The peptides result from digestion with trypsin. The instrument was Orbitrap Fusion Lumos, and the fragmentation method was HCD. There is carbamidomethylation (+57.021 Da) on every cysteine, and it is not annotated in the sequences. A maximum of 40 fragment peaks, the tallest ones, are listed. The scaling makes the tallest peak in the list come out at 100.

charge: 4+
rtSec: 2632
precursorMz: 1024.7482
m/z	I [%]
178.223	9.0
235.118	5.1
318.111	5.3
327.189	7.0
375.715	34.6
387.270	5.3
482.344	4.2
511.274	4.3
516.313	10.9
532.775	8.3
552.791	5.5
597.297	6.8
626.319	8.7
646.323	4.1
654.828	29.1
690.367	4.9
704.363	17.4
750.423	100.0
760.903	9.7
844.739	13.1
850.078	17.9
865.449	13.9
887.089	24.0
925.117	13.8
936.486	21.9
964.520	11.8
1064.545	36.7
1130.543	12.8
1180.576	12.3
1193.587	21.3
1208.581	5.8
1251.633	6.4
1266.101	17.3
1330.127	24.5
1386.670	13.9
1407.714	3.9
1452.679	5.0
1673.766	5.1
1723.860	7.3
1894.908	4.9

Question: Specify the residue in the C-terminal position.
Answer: Arginine (R).

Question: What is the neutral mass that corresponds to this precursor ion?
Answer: That works out to 4094.964 Da: (m/z − 1.00728) × 4.

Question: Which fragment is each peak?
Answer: 387.270 y3, 516.313 y4, 327.189 y5^2+, 750.423 y6, 375.715 y6^2+, 865.449 y7, 936.486 y8, 1064.545 y10, 532.775 y10^2+, 1193.587 y11, 597.297 y11^2+, 482.344 b4, 964.520 b8, 511.274 b9^2+, 1251.633 b11, 626.319 b11^2+, 654.828 b12^2+, 1407.714 b13, 704.363 b13^2+, 760.903 b14^2+, 1894.908 b18, 1130.543 b21^2+, 1208.581 b23^2+, 1266.101 b24^2+, 1330.127 b25^2+, 887.089 b25^3+, 1386.670 b26^2+, 1673.766 b32^2+, 552.791 b10-H2O^2+, 235.118 PH internal, 318.111 MEG internal

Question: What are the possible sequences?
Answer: LRVITHEDGTEGVLSDGDHVEVGDQLMEGAADPHEVLR (0.99)

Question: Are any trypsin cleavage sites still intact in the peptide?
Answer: 1 missed: after R2.

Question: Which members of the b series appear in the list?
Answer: b4, b8, b9, b11, b12, b13, b14, b18, b21, b23, b24, b25, b26 and b32.